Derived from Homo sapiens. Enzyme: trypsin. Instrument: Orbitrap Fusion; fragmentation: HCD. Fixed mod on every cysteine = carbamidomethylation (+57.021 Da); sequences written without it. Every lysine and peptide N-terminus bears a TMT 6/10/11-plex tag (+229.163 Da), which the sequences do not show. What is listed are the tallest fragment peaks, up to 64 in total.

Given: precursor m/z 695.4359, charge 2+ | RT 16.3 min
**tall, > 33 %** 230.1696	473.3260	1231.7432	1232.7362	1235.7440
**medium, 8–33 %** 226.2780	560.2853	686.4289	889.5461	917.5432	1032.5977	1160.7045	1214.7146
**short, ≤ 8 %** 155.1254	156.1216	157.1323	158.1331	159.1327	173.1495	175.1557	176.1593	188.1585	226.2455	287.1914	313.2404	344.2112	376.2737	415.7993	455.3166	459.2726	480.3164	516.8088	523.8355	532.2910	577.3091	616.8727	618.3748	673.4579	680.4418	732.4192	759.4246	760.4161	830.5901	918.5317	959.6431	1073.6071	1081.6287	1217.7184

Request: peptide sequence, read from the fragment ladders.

Charge 2+ and m/z 695.4359 put the neutral mass of the precursor at 1388.857 Da.

The y-ion series, read from the C-terminus, with a start of 19.018 (water plus a proton):
y1 376.2737: +357.2559 = K(+229.16)
y2 473.3260: +97.0523 = P
y3 830.5901: +357.2641 = K(+229.16)
From: last y ion; to: whole peptide (MH+); difference: 559.27 = an unassigned stretch

b ions read from the N-terminal end; the starting point is a proton (1.007):
b1 287.1914: +286.1841 = G with the terminal +229.16
b2 344.2112: +57.0198 = G
b4 560.2853: +216.0741 = a mass that would fit D + T, or E + S
b5 917.5432: +357.2579 = K(+229.16)
Delta (MH+ - H2O - last b): 454.31 = a mass that would fit K(+229.16) + P

So far the sequence reads GG[gap 216.0741]KPK, with masses in place of the unread parts.

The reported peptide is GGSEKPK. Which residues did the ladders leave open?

SE weighs 216.075, for the gap of 216.0741.
Total: 1388.860 Da calculated, 1388.857 Da from the precursor.

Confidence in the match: firm, 99%
Peak assignments: 230.1696 -> tag ion, 473.3260 -> y2, 917.5432 -> b5, 889.5461 -> a5, 560.2853 -> b4, 686.4289 -> p-H2O++, 376.2737 -> y1, 830.5901 -> y3, 287.1914 -> b1, 459.2726 -> b5++, 455.3166 -> y2-H2O, 532.2910 -> a4, 523.8355 -> y5++, 480.3164 -> y4++, 344.2112 -> b2